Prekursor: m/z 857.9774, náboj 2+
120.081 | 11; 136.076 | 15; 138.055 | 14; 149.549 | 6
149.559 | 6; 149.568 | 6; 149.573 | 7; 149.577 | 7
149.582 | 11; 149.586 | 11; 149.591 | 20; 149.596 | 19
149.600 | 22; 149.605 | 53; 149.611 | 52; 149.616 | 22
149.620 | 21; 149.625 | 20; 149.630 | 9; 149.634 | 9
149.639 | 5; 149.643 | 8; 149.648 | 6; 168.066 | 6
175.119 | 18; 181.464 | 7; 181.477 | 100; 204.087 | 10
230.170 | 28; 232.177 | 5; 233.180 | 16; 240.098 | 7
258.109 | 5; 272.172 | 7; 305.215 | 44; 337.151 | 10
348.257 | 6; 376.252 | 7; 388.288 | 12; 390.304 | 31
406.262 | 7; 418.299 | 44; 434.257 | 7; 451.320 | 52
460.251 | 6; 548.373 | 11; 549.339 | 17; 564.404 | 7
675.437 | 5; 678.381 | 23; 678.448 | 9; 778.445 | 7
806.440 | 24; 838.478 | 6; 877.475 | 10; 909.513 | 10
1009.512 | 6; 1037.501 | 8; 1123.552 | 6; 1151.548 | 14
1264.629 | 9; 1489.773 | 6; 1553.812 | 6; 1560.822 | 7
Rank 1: (+304.21)-LMEQAC(+57.02)NIK(+304.21) [high]
Chemical formula: C61[13C]14H129N15[15N]4O21S2 | Mass error: -0.0 ppm | Explained intensity: 33% | Bonds covered: 8 of 8 | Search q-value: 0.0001 | Order taken from the database: none
Fragment ions: whole tag = 305.215, a1 = 390.304, b1 = 418.299, y1 = 451.320, b2 = 549.339, y2 = 564.404, b3 = 678.381, y3 = 678.448, a4 = 778.445, b4 = 806.440, y4 = 838.478, b5 = 877.475, y5 = 909.513, a6 = 1009.512, b6 = 1037.501, a7 = 1123.552, b7 = 1151.548, b8 = 1264.629

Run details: Organisms in this study: Homo sapiens and Mus musculus. The study tests whether the enzyme PCMT1 forms the C-terminal cyclic imide degron recognised by cereblon (CRBN), and how PCMT1 and CRBN regulate substrates such as GLUL and PPA1. The deposited runs are high-pH fractions of one TMT-multiplexed proteome of hippocampus from wild-type and Crbn knockout mice, with 4 mice per genotype. Recorded for this sample: run type: fraction series; material: hippocampus; tmt channels: wild type and Crbn knockout mice (4 each); fraction: 14. The digestion used trypsin. MS2 spectra: HCD, acquired on Orbitrap Eclipse.